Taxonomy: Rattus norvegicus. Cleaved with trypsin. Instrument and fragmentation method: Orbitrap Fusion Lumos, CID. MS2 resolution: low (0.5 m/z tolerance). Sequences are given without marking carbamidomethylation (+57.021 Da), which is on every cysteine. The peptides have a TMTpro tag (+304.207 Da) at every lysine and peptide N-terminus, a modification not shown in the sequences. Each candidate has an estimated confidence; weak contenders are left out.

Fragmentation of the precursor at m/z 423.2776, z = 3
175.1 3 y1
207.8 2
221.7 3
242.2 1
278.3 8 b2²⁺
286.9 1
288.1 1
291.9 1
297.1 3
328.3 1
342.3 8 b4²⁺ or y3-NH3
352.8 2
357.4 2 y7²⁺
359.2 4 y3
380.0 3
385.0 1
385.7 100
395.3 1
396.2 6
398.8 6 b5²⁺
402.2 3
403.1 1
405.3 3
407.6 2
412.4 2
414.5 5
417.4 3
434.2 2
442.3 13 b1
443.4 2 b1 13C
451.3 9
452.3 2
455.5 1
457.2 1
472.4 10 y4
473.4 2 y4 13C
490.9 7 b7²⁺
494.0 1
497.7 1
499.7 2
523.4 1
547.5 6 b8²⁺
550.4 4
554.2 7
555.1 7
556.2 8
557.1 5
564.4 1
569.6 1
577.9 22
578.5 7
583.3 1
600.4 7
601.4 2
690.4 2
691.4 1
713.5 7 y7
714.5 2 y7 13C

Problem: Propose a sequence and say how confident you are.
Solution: HIGALLALR (confidence 99%)

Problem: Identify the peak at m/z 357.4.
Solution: m/z 357.4 is y7²⁺: the last 7 residues (GALLALR), charge 2+.